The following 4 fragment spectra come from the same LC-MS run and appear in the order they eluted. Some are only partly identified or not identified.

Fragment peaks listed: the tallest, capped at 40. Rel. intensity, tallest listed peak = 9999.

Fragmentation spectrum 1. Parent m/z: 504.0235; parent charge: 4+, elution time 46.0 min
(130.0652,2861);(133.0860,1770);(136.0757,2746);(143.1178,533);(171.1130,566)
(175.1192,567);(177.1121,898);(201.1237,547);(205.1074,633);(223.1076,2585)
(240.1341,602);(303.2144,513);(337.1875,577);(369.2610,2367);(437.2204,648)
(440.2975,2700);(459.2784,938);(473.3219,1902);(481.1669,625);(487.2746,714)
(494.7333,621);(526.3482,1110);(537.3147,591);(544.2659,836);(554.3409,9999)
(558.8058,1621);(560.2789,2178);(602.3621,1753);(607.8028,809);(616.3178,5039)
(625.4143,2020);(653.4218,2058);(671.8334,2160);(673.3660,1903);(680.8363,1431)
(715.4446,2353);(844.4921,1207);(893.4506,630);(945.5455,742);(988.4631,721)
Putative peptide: RLVANVEN[Deamidated]GNTELEGLRK (0.90)
Ions assigned:
303.2144  y2
473.3219  y4
602.3621  y5
715.4446  y6
844.4921  y7
945.5455  y8
558.8058  y10^2
616.3178  y11^2
680.8363  y12^2
369.2610  b3
440.2975  b4
554.3409  b5
607.8028  y11-17^2
671.8334  y12-18^2
537.3147  b5-17
526.3482  a5
143.1178  internal VA-28
171.1130  internal VA

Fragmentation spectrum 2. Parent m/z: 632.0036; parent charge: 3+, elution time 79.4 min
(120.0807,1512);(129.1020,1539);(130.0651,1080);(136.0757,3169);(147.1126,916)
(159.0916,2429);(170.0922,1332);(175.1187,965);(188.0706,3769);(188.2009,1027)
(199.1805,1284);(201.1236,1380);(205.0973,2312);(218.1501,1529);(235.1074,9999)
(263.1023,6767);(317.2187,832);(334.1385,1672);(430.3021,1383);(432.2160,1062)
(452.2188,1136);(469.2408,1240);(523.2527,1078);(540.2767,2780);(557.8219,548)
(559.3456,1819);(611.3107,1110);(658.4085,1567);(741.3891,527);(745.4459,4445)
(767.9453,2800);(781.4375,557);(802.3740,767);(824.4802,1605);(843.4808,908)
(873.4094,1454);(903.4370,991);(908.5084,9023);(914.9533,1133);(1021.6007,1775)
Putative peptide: DFAPSLGNAIYSVELVAK (0.99)
Ions assigned:
147.1126  y1
218.1501  y2
317.2187  y3
430.3021  y4
559.3456  y5
658.4085  y6
745.4459  y7
908.5084  y8
1021.6007  y9
263.1023  b2
334.1385  b3
802.3740  b8
873.4094  b9
129.1020  y1-18
201.1236  y2-17
235.1074  a2
469.2408  internal PSLGN
540.2767  internal PSLGNA
120.0807  imm F
136.0757  imm Y

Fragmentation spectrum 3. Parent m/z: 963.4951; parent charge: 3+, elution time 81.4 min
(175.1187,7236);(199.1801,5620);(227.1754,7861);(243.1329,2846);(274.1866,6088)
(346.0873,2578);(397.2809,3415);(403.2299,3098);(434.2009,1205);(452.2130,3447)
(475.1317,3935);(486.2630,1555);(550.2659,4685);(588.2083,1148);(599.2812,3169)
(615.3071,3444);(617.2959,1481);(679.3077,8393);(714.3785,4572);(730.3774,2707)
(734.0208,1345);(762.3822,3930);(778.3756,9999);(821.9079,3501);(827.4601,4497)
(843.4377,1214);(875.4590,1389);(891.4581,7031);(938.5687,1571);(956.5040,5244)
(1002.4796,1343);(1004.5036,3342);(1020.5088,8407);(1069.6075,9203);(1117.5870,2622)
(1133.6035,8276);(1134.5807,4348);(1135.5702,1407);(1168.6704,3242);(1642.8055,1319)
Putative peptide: ILVALNKADMVDDDEILELVEM[Oxidation]EVR (0.99)
Ions assigned:
175.1187  y1
274.1866  y2
403.2299  y3
550.2659  y4
679.3077  y5
778.3756  y6
891.4581  y7
1020.5088  y8
227.1754  b2
397.2809  b4
938.5687  b9
1069.6075  b10
1168.6704  b11
1642.8055  b15
821.9079  b15^2
615.3071  y5-64
714.3785  y6-64
827.4601  y7-64
956.5040  y8-64
199.1801  a2
243.1329  internal EI
346.0873  internal DDD
475.1317  internal DDDE

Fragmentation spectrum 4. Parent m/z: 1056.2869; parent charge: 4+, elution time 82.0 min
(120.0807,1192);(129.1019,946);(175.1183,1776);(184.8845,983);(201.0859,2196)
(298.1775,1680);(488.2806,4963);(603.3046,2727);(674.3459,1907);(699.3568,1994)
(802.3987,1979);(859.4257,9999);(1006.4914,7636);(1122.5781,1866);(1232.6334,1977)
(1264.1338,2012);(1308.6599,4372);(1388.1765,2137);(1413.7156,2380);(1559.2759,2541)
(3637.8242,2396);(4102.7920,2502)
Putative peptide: EAVTTLGGDPNKVNPLSPADM[Oxidation]VIDHSVILDVFGQADALER picked at isotope +2 (0.45) / EAVTTLGGDPN[Deamidated]KVNPLSPADM[Oxidation]VIDHSVILDVFGQADALER picked at isotope +1 (0.20) / EAVTTLGGDPNKVN[Deamidated]PLSPADM[Oxidation]VIDHSVILDVFGQADALER picked at isotope +1 (0.15) / EAVTTLGGDPNKVNPLSPADMVIDH[Oxidation]SVILDVFGQADALER picked at isotope +2 (0.05) / other (0.15)
Ions assigned (first sequence):
175.1183  y1
488.2806  y4
603.3046  y5
674.3459  y6
802.3987  y7
859.4257  y8
1006.4914  y9
1122.5781  y20^2
1264.1338  y23^2
201.0859  b2
298.1775  internal PLS
120.0807  imm F

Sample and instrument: enzyme=trypsin. Run on Q Exactive, fragmented with HCD.